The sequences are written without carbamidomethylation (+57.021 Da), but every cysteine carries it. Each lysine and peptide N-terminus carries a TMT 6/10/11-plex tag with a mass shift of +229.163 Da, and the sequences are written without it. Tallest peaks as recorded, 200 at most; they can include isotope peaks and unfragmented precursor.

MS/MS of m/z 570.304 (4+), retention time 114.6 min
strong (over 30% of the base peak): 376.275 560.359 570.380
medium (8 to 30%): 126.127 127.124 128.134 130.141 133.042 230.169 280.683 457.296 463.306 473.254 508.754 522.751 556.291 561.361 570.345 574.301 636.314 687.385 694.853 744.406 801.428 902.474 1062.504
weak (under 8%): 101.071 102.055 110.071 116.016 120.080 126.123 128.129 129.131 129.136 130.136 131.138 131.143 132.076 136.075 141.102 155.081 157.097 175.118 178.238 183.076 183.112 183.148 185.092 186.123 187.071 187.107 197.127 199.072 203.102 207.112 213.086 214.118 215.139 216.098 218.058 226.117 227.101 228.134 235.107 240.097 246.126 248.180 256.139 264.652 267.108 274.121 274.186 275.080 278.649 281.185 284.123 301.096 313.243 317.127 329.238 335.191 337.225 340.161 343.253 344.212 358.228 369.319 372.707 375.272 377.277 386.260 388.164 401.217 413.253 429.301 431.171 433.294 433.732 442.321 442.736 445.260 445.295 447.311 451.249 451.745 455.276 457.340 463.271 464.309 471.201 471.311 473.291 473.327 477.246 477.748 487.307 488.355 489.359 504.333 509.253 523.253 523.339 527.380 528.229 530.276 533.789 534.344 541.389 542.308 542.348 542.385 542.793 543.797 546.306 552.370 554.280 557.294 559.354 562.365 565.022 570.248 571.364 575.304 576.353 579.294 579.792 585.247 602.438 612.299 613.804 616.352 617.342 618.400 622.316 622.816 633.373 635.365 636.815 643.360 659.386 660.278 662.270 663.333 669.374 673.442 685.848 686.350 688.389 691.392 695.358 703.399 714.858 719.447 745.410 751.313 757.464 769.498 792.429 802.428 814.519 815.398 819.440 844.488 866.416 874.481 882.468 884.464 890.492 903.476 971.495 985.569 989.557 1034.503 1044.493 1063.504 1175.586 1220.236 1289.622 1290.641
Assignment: NETLGGTCLNVGCIPSK (prob. 0.99)
Chemical formula: C90[13C]8H166N24[15N]2O31S2
Theoretical neutral mass: 2277.1863 Da
Intensity explained: 56%
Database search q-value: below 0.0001
Protein: Dihydrolipoyl dehydrogenase (DLD, A0ABI7X6D9)
Taxon: Felis catus
Marked peaks: 102.055 is Imm-E; 126.123 is reporter ion; 126.127 is reporter ion; 127.124 is reporter ion; 128.129 is reporter ion; 128.134 is reporter ion; 129.131 is reporter ion; 129.136 is reporter ion; 130.136 is reporter ion; 130.141 is reporter ion; 131.138 is reporter ion; 131.143 is reporter ion; 133.042 is Imm-C(cam); 157.097 is internal VG; 185.092 is internal PS; 186.123 is internal NV-CO; 197.127 is internal TL-H2O; 214.118 is internal NV; 215.139 is internal TL; 216.098 is internal GGT; 218.058 is internal GC; 228.134 is internal LN; 230.169 is whole tag; 246.126 is internal CL-CO; 274.121 is internal CL; 280.683 is y3 2+; 281.185 is y3 2+ 13C; 317.127 is internal VGC; 337.225 is y4 2+; 344.212 is b1; 376.275 is y1; 377.277 is y1 13C; 388.164 is internal CLN; 431.171 is internal NVGC; 445.260 is a2; 445.295 is y2-H2O; 463.306 is y2; 464.309 is y2 13C; 473.254 is b2; 542.348 is y3-H2O; 546.306 is a3; 556.291 is b3-H2O; 557.294 is b3-H2O 13C; 560.359 is y3; 561.361 is y3 13C; 562.365 is y3 13C2; 574.301 is b3; 575.304 is b3 13C; 659.386 is a4; 669.374 is b4-H2O; 673.442 is y4; 687.385 is b4; 688.389 is b4 13C; 744.406 is b5; 745.410 is b5 13C; 801.428 is b6; 802.428 is b6 13C; 874.481 is a7; 884.464 is b7-H2O; 890.492 is y6; 902.474 is b7; 903.476 is b7 13C; 989.557 is y7; 1034.503 is a8; 1044.493 is b8-H2O; 1062.504 is b8; 1063.504 is b8 13C; 1175.586 is b9; 1289.622 is b10

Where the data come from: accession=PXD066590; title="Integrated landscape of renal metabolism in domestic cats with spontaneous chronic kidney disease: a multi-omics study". The sample comes from Felis catus. Experimental condition: material: kidney cortex. enzyme=trypsin. Recorded on Orbitrap Fusion Lumos.